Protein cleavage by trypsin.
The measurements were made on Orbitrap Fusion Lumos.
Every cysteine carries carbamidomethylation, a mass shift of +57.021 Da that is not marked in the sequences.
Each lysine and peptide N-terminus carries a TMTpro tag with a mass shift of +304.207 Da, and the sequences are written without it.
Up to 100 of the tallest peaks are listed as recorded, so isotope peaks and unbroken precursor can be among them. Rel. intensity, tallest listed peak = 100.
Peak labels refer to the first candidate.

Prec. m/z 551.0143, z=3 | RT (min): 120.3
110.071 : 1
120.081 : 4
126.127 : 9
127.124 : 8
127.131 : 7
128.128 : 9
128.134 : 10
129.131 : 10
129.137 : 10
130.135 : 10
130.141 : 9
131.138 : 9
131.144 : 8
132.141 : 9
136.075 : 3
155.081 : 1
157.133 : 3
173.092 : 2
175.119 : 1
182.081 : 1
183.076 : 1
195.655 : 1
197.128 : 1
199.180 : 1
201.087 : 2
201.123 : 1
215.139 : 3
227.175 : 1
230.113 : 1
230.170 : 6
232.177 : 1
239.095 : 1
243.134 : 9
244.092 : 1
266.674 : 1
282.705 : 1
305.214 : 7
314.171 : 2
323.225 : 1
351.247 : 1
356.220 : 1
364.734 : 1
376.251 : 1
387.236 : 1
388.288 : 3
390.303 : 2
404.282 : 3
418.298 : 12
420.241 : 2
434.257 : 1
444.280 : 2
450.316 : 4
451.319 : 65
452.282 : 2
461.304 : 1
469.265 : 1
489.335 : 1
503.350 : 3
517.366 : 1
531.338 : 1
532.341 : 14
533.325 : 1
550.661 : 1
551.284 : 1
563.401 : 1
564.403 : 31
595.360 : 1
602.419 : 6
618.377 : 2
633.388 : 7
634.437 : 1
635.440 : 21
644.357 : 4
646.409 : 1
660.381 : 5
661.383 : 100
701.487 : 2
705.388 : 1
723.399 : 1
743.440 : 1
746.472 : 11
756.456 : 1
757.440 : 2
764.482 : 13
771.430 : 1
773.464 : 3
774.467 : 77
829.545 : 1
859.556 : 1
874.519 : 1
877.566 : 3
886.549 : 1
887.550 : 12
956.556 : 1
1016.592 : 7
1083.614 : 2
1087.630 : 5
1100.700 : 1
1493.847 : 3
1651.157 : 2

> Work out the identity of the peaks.
451.319 is y1, 564.403 is y2, 282.705 is y2++, 635.440 is y3, 764.482 is y4, 877.566 is y5, 418.298 is b1, 532.341 is b2, 661.383 is b3, 774.467 is b4, 887.550 is b5, 1016.592 is b6, 1087.630 is b7, 746.472 is y4-H2O, 859.556 is y5-H2O, 644.357 is b3-NH3, 756.456 is b4-H2O, 757.440 is b4-NH3, 390.303 is a1, 633.388 is a3, 173.092 is int(EA-CO), 183.076 is int(EA-H2O), 199.180 is int(LL-CO), 201.087 is int(EA), 215.139 is int(EL-CO), 227.175 is int(LL), 243.134 is int(EL), 244.092 is int(NE), 314.171 is int(LEA), 356.220 is int(ELL), 305.214 is cleaved tag, 126.127 is reporter ion, 127.124 is reporter ion, 127.131 is reporter ion, 128.128 is reporter ion, 128.134 is reporter ion, 129.131 is reporter ion, 129.137 is reporter ion, 130.135 is reporter ion, 130.141 is reporter ion, 131.138 is reporter ion, 131.144 is reporter ion, 132.141 is reporter ion

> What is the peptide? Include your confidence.
LNELLEAIK
How sure: confident

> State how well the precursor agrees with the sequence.
-0.1 ppm, based on a calculated m/z of 551.0144.

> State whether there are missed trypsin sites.
Missed sites: 0.